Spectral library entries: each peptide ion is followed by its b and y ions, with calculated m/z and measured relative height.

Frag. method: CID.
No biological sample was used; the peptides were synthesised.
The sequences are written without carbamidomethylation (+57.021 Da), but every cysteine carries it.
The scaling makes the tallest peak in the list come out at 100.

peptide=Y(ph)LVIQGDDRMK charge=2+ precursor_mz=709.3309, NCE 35
1. {849.39, 100} y7
2. {456.19, 90} b3
3. {962.47, 88} y8
4. {721.33, 82} y6
5. {531.27, 75} y9++
6. {357.12, 64} b2
7. {549.28, 50} y4
8. {434.25, 30} y3
9. {481.74, 27} y8++
10. {569.27, 26} b4
11. {697.33, 15} b5
12. {1271.55, 10} b10
13. {664.31, 9} y5
14. {587.82, 8} y10++
15. {570.76, 7} b9++
16. {1140.51, 7} b9
17. {984.41, 6} b8
18. {869.38, 5} b7
19. {1061.54, 5} y9
20. {425.20, 4} y7++
21. {278.15, 3} y2
22. {754.35, 3} b6

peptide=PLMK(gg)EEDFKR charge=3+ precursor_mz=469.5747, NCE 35
1. {598.79, 100} y8++
2. {450.28, 91} y3
3. {412.20, 66} y6++
4. {655.33, 53} y9++
5. {225.64, 24} y3++
6. {175.12, 23} y1
7. {533.27, 22} y7++
8. {565.31, 16} y4
9. {211.14, 15} b2
10. {347.68, 14} y5++
11. {357.19, 14} b5++
12. {713.37, 12} b5
13. {283.16, 10} y4++
14. {303.21, 9} y2
15. {421.71, 9} b6++
16. {584.32, 9} b4
17. {342.18, 7} b3
18. {616.80, 7} b9++
19. {694.35, 7} y5
20. {823.39, 6} y6
21. {842.41, 4} b6
22. {957.43, 4} b7
23. {292.66, 3} b4++
24. {479.22, 2} b7++
25. {1104.50, 1} b8

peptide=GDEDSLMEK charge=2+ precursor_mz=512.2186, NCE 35
1. {722.34, 100} y6
2. {851.38, 89} y7
3. {504.16, 83} b5
4. {607.31, 76} y5
5. {407.20, 66} y3
6. {426.19, 50} y7++
7. {417.13, 44} b4
8. {276.16, 43} y2
9. {877.32, 35} b8
10. {173.06, 34} b2
11. {748.28, 29} b7
12. {617.24, 28} b6
13. {520.28, 22} y4
14. {302.10, 19} b3
15. {483.71, 19} y8++
16. {147.11, 6} y1
17. {260.64, 2} y4++

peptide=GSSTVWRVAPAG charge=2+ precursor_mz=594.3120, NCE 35
1. {944.49, 100} b9
2. {244.13, 43} y3
3. {756.42, 35} y7
4. {556.80, 18} b11++
5. {873.46, 14} b8
6. {414.23, 9} y5
7. {521.28, 9} b10++
8. {315.17, 8} y4
9. {432.21, 6} b5
10. {570.34, 5} y6
11. {774.39, 5} b7
12. {855.48, 5} y8
13. {472.75, 4} b9++
14. {522.29, 3} y10++

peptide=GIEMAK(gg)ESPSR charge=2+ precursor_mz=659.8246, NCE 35
1. {575.28, 100} y5
2. {446.24, 81} y4
3. {359.20, 66} y3
4. {960.45, 52} b8
5. {817.42, 50} y6
6. {510.25, 40} y8++
7. {873.41, 39} b7
8. {888.45, 36} y7
9. {744.37, 34} b6
10. {631.31, 24} y10++
11. {1019.49, 24} y8
12. {502.23, 17} b5
13. {444.73, 14} y7++
14. {300.16, 12} b3
15. {409.21, 7} y6++
16. {1148.54, 7} y9
17. {431.20, 5} b4
18. {1144.53, 5} b10
19. {262.15, 4} y2
20. {480.73, 2} b8++
21. {529.25, 2} b9++
22. {1057.50, 2} b9

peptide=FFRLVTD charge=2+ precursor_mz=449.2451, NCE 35
1. {663.40, 100} b5
2. {235.09, 60} y2
3. {382.73, 39} b6++
4. {764.45, 32} b6
5. {603.35, 28} y5
6. {295.14, 8} b2
7. {564.33, 7} b4
8. {134.04, 6} y1
9. {750.41, 5} y6
10. {334.16, 4} y3
11. {375.71, 4} y6++
12. {332.20, 3} b5++
13. {302.18, 2} y5++

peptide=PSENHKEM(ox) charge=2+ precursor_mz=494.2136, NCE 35
1. {445.69, 100} y7++
2. {423.19, 48} y3
3. {674.29, 36} y5
4. {565.24, 33} b5
5. {411.69, 31} b7++
6. {402.17, 26} y6++
7. {560.25, 26} y4
8. {693.33, 26} b6
9. {166.05, 24} y1
10. {428.18, 21} b4
11. {803.34, 21} y6
12. {822.37, 17} b7
13. {890.37, 17} y7
14. {295.10, 12} y2
15. {347.17, 10} b6++
16. {185.09, 7} b2
17. {314.13, 5} b3
18. {337.65, 5} y5++